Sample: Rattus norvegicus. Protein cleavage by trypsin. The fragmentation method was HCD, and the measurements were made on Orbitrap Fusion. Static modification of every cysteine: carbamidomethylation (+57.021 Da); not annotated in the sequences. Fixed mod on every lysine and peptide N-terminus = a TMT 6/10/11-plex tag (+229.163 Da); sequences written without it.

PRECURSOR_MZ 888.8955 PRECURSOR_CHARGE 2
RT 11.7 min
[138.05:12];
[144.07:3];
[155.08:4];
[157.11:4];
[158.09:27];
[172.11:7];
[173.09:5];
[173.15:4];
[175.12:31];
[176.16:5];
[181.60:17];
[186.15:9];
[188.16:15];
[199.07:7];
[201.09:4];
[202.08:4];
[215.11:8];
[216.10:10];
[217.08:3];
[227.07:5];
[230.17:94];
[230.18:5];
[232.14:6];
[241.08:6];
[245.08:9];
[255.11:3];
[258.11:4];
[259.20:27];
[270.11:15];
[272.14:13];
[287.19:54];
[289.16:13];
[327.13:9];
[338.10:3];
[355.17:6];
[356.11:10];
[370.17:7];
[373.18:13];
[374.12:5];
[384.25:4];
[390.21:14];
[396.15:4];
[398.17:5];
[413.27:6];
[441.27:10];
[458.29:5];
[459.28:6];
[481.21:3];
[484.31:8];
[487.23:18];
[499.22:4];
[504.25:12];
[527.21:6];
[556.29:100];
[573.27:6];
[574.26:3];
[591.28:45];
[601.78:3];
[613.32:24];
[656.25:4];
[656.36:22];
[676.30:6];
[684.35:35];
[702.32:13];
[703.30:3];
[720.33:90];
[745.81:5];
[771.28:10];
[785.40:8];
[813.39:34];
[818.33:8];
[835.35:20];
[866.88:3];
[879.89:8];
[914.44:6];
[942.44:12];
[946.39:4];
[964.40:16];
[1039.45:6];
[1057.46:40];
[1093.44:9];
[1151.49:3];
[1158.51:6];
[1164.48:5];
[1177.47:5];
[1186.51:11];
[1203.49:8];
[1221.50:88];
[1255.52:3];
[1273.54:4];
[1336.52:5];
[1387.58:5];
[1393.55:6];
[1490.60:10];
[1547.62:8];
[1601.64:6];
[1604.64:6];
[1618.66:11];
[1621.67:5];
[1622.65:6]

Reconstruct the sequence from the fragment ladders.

A neutral mass of 1775.776 Da follows from the precursor at m/z 888.8955 with charge 2+.

y series, reading in from the C-terminus, initial value water plus a proton (19.018):
y1 175.12: +156.10 = R
y2 232.14: +57.02 = G
y3 289.16: +57.02 = G
y4 390.21: +101.05 = T
y5 504.25: +114.04 = N
y6 591.28: +87.03 = S
y7 720.33: +129.05 = E
y8 835.35: +115.02 = D
y9 964.40: +129.05 = E
y10 1093.44: +129.04 = E
y11 1164.48: +71.04 = A
y12 1221.50: +57.02 = G
y13 1336.52: +115.02 = D
y14 1393.55: +57.03 = G
y15 1490.60: +97.05 = P
From: last y ion; to: whole peptide (MH+); difference: 286.18 = G with the terminal +229.16

b series read N-terminus first; origin at a proton (1.007):
b1 287.19: +286.18 = G with the terminal +229.16
b2 384.25: +97.06 = P
b3 441.27: +57.02 = G
b4 556.29: +115.02 = D
b5 613.32: +57.03 = G
b6 684.35: +71.03 = A
b7 813.39: +129.04 = E
b8 942.44: +129.05 = E
b9 1057.46: +115.02 = D
b10 1186.51: +129.05 = E
b11 1273.54: +87.03 = S
b12 1387.58: +114.04 = N

Result: GPGDGAEEDESNTGGR, 1775.776 Da (calculated).

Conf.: confident, 99%
Marked peaks:
internal-PG 155.08
y1-H2O 157.11
y1-NH3 158.09
internal-AE-CO 173.09
y1 175.12
internal-ES-H2O 199.07
internal-AE 201.09
internal-SN 202.08
y2-NH3 215.11
internal-NT 216.10
internal-ES 217.08
internal-ED-H2O 227.07
cleaved tag 230.17
y2 232.14
internal-ED 245.08
internal-GAE 258.11
a1 259.20
internal-PGD 270.11
y3-NH3 272.14
b1 287.19
y3 289.16
internal-PGDG 327.13
internal-EED-H2O 356.11
y4-NH3 373.18
internal-EED 374.12
b2 384.25
y4 390.21
internal-PGDGA 398.17
a3 413.27
b3 441.27
y5-NH3 487.23
y5 504.25
internal-PGDGAE 527.21
b4 556.29
y6-H2O 573.27
y6-NH3 574.26
y6 591.28
b5 613.32
a6 656.36
b6 684.35
y7-H2O 702.32
y7-NH3 703.30
y7 720.33
y15^2+ 745.81
a7 785.40
b7 813.39
y8-NH3 818.33
y8 835.35
precursor-H2O^2+ 879.89
a8 914.44
b8 942.44
y9-H2O 946.39
y9 964.40
b9-H2O 1039.45
b9 1057.46
y10 1093.44
a10 1158.51
y11 1164.48
b10 1186.51
y12-H2O 1203.49
y12 1221.50
b11-H2O 1255.52
b11 1273.54
y13 1336.52
b12 1387.58
y14 1393.55
y15 1490.60